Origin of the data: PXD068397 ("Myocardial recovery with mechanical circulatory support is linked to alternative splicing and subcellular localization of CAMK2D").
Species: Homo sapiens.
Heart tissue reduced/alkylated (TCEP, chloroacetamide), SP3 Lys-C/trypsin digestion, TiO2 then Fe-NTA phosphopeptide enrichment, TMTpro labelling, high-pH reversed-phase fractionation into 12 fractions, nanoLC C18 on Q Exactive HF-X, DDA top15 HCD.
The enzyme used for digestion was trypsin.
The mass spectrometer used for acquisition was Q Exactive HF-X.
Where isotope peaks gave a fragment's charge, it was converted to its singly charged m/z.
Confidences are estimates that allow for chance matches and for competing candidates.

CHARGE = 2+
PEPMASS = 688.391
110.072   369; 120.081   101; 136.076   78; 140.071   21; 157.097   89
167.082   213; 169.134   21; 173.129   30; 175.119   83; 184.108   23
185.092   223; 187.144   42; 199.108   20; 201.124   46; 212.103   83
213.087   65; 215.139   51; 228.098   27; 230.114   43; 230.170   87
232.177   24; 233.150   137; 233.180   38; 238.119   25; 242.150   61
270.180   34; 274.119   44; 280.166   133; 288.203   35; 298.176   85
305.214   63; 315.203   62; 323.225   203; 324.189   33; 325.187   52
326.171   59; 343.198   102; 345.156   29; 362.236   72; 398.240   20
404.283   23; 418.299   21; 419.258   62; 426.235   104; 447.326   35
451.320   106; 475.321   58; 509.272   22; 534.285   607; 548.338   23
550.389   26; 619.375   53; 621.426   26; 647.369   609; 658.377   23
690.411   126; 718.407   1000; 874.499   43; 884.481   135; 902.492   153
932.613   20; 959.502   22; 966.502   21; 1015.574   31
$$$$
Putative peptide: [TMTpro]-NDLAPSLQTL
Conf.: 0.99
Mods: a TMTpro tag on the N-terminus | Chemical formula: C54[13C]7H103N13[15N]2O20 | Theoretical neutral mass: 1374.7679 Da | Intensity explained: 68% | Cleavages seen: 7 of 9 | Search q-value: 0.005 | Protein: Isoform 2 of Acyl-coenzyme A thioesterase 11 (ACOT11, Q8WXI4-2) | Protein's organism: Homo sapiens
Marked peaks:
  718.41 b4
  647.37 b3
  534.29 b2
  185.09 int. PS
  167.08 int. PS-18
  902.49 b6
  233.15 y2
  884.48 b6-18
  280.17 int. PSL-18
  690.41 a4
  426.24 int. PSLQ
  343.20 y3-18
  157.10 int. PS-28
  298.18 int. PSL
  212.10 int. QT-18
  305.21 cleaved tag
  419.26 b1
  242.15 int. LQ
  619.38 a3
  215.14 y2-18
  201.12 int. SL
  230.11 int. QT
  874.50 a6
  1015.57 b7
  173.13 int. SL-28
  658.38 y6